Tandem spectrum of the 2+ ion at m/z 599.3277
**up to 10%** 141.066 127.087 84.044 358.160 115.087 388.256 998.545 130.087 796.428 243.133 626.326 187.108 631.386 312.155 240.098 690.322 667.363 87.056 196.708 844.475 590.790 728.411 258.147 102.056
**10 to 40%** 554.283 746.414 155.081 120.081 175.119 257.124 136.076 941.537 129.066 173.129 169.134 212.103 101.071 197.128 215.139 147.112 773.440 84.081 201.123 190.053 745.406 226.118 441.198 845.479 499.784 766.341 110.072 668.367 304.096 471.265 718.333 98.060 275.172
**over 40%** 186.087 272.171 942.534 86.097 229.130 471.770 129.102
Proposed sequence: GAGAPVDELIQK
Estimated confidence: 99%
Molecular formula: C52H88N14O18
Precursor error: +0.6 ppm
Share of listed intensity explained: 43%
Protein's organism: Sordaria macrospora
Measured neutral mass: 1196.641 Da
Order not shown by the fragments: G1-A2, D7-L9
Fragment ions: y1 at 147.112, y2 at 275.172, y3 at 388.256, y6 at 745.406, y7 at 844.475, y8 at 941.537, y8++ at 471.265, b2 at 129.066, b3 at 186.087, b4 at 257.124, y1-H2O at 129.102, y1-NH3 at 130.087, y2-NH3 at 258.147, a2 at 101.071, a4 at 229.130, internal GAP at 226.118, internal PVD at 312.155, internal DEL at 358.160, internal PVDE at 441.198, internal PVDEL at 554.283, internal PVDELI at 667.363, immonium E-H2O at 84.044, immonium K-NH3 at 84.081, immonium L/I at 86.097, immonium E at 102.056

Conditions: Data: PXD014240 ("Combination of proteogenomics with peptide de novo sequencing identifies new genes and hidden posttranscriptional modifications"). The biological material was derived from Sordaria macrospora. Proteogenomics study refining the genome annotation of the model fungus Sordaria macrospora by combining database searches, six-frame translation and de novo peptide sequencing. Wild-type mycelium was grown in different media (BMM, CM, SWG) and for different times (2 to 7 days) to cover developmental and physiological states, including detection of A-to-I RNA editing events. Conditions of this sample: strain: R19027 (wild type); genotype: wild type; genome: PRJNA391581; material: mycelium; time: 7 days; medium: BMM liquid medium; method: trypsin digestion, pH 8. Proteolysis was carried out with trypsin.